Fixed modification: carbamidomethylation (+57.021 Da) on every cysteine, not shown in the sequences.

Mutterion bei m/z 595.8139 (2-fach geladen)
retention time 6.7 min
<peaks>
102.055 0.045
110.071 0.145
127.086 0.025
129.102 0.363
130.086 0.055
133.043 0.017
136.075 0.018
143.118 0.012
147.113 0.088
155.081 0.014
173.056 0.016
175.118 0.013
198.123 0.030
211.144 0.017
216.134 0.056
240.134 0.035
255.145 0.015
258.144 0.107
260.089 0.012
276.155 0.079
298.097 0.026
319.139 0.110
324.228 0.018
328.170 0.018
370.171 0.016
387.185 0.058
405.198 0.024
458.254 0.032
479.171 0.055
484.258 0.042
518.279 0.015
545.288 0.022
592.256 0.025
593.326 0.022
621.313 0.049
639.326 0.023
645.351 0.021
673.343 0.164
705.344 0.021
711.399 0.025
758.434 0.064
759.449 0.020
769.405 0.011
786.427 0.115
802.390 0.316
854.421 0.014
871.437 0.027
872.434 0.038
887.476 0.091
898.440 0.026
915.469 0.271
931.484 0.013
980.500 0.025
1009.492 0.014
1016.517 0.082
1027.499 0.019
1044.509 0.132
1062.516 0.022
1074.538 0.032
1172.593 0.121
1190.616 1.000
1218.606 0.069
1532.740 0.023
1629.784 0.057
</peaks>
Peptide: RGLMSQLEEK, 99%
Modifications: none; Formula: C49H87N15O17S; Theoretical neutral mass: 1189.6125 Da; Mass error: +0.6 ppm; Share of listed intensity explained: 63%; Backbone bonds with an ion: 6 of 9; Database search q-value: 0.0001; Observed mass: 1189.613 Da; Order not shown by the fragments: R1-M4
Assigned peaks: 147.113 (y_1); 276.155 (y_2); 405.198 (y_3); 518.279 (y_4); 458.254 (b_4); 545.288 (b_5); 673.343 (b_6); 786.427 (b_7); 915.469 (b_8); 1044.509 (b_9); 129.102 (y_1-H2O); 130.086 (y_1-NH3); 258.144 (y_2-H2O); 387.185 (y_3-H2O); 328.170 (b_6-H2O 2+); 769.405 (b_7-NH3); 898.440 (b_8-NH3); 645.351 (a_6); 758.434 (a_7); 887.476 (a_8); 1016.517 (a_9); 1190.616 (p); 102.055 (E immonium)

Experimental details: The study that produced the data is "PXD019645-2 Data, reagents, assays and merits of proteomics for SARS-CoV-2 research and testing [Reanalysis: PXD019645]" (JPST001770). Proteolysis was carried out with trypsin. Mass spectrometer used: Orbitrap Fusion Lumos.